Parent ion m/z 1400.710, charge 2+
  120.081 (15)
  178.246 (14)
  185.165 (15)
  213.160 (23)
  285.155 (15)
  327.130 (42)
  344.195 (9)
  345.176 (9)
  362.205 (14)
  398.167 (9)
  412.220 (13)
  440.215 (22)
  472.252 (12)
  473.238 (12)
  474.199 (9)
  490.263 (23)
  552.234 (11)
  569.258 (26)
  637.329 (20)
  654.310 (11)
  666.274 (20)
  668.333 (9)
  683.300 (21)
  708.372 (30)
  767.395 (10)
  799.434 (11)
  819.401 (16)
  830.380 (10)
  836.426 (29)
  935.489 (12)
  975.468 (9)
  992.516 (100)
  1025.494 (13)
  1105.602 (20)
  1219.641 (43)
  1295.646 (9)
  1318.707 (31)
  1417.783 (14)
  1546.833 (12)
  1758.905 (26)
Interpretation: VIFPDNLENPDEVVNIGVQAFQQSK
Confidence: confident
Elemental formula: C125H194N32O41 | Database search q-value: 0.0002 | Taxon: Prevotella intermedia | Residues the ladder does not order: V1-I2, F3-L7, E8-N9, P10-D11, Q23-K25
Fragment ions:
| m/z | ion |
|---|---|
| 992.516 | y9 |
| 1219.641 | y11 |
| 327.130 | PDN internal |
| 1318.707 | y12 |
| 708.372 | y6 |
| 836.426 | y7 |
| 569.258 | PDNLE internal |
| 1758.905 | y16 |
| 213.160 | b2 |
| 490.263 | y4 |
| 440.215 | PDNL internal |
| 683.300 | PDNLEN internal |
| 637.329 | y5 |
| 1105.602 | y10 |
| 819.401 | y7-NH3 |
| 285.155 | NIG internal |
| 120.081 | immonium F |
| 185.165 | a2 |
| 1417.783 | y13 |
| 362.205 | y3 |
| 1025.494 | b9-NH3 |
| 472.252 | y4-H2O |
| 473.238 | y4-NH3 |
| 935.489 | y8 |
| 1546.833 | y14 |
| 799.434 | b7 |
| 654.310 | PDEVVN internal |
| 345.176 | y3-NH3 |
| 668.333 | b6-H2O |
| 474.199 | FPDN internal |
| 344.195 | y3-H2O |

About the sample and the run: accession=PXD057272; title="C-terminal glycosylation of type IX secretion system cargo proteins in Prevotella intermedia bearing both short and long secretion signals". The sample is from Prevotella intermedia ATCC 25611 = DSM 20706. Digestion protease: trypsin. The measurements were made on Orbitrap Fusion Lumos.